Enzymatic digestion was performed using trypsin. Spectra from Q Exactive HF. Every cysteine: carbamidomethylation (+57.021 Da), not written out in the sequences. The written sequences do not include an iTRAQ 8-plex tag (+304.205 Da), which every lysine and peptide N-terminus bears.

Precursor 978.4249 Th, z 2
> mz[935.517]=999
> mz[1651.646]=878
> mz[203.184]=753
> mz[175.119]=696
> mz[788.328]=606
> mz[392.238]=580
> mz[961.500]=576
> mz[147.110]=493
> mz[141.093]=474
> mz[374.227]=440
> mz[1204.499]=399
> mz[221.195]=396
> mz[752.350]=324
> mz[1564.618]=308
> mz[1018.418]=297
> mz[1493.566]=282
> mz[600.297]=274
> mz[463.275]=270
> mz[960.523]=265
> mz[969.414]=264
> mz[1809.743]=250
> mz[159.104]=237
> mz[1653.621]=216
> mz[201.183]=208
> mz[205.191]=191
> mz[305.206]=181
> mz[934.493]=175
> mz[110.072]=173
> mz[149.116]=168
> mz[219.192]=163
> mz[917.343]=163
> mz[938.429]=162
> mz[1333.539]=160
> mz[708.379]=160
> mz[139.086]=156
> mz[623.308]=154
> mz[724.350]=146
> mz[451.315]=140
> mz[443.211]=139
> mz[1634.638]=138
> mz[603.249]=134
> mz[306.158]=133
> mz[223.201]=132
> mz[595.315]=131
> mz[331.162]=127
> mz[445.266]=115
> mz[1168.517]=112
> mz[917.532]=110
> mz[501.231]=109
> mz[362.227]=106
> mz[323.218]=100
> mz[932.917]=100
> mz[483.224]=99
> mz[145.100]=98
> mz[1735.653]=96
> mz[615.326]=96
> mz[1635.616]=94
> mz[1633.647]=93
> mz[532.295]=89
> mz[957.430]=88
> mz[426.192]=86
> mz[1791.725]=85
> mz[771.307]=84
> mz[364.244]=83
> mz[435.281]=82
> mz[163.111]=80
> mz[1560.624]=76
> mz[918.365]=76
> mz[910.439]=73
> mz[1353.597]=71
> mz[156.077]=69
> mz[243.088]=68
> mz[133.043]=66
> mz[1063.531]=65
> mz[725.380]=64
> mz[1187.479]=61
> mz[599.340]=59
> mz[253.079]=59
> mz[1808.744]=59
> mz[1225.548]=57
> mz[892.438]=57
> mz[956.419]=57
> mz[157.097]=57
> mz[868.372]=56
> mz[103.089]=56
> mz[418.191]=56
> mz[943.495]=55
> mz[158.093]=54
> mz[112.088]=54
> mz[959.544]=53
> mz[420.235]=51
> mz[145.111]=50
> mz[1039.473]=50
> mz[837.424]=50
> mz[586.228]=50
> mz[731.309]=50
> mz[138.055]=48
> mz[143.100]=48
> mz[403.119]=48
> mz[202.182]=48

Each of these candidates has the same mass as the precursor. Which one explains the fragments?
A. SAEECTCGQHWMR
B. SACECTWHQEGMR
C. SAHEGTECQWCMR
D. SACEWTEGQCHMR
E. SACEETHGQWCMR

Option: D; peptide: SACEWTEGQCHMR. Series b and y, matched ions: 6 for A, 10 for B, 6 for C, 20 for D and 10 for E.

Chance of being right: 0.99
What each peak is:
m/z 175.12: y1
m/z 788.33: y6
m/z 392.24: b1
m/z 1204.50: y9
m/z 752.35: b4
m/z 1564.62: y12
m/z 1018.42: y8
m/z 1493.57: y11
m/z 463.28: b2
m/z 969.41: precursor-H2O++
m/z 110.07: imm. H
m/z 938.43: b5
m/z 1333.54: y10
m/z 623.31: b3
m/z 443.21: y3
m/z 1634.64: b11-NH3 iso1
m/z 603.25: y4
m/z 306.16: y2
m/z 595.32: a3
m/z 445.27: b2-H2O
m/z 1168.52: b7
m/z 1633.65: b11-NH3
m/z 426.19: y3-NH3
m/z 771.31: y6-NH3
m/z 364.24: a1
m/z 435.28: a2
m/z 910.44: a5
m/z 1353.60: b9
m/z 133.04: imm. C(cam)
m/z 1187.48: y9-NH3
m/z 1225.55: b8
m/z 158.09: y1-NH3
m/z 112.09: imm. R-NH3
m/z 1039.47: b6
m/z 586.23: y4-NH3
m/z 731.31: y5